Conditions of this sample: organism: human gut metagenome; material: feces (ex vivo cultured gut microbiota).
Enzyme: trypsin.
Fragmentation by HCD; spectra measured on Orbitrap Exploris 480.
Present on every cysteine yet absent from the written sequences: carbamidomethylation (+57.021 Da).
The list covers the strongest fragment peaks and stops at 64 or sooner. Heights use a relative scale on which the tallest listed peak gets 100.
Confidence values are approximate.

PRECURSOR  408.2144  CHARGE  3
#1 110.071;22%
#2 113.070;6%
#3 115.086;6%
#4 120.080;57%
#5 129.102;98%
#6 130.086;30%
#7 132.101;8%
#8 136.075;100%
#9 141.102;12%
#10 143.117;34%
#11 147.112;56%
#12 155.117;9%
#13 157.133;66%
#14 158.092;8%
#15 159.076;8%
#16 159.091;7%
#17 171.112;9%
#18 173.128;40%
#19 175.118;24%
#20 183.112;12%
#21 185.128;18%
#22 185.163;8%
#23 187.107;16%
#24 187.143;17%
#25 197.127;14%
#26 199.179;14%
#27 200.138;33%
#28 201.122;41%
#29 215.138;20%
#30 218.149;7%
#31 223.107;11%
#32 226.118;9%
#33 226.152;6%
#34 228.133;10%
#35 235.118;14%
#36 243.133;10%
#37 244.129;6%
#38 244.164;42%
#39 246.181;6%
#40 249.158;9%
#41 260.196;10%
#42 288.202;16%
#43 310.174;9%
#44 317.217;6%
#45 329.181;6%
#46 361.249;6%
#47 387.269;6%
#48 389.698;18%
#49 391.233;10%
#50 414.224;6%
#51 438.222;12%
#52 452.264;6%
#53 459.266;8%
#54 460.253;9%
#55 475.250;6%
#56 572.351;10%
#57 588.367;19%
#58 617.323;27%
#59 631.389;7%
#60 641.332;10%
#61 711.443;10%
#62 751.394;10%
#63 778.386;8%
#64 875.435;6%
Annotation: 147.112 y1 +K | 310.174 y2 +Y | 641.332 y5 +MTV | 778.386 y6 +H | 389.698 y6^2+ | 875.435 y7 +P | 438.222 y7^2+ | 185.128 b2 +AL | 129.102 y1-H2O | 130.086 y1-NH3 | 391.233 y3-H2O | 157.133 a2 | 110.071 imm H | 136.075 imm Y
Candidate sequences:
#1 ALYPHMTVYK (prob. 99%)
Modified residues: none | Monoisotopic mass: 1221.6216 Da | Precursor error: -0.2 ppm | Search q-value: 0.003 | Precursor neutral mass: 1221.621 Da | Cleavage: one end was not made by the enzyme | Stretches of unproven order: A1-L2, M6-V8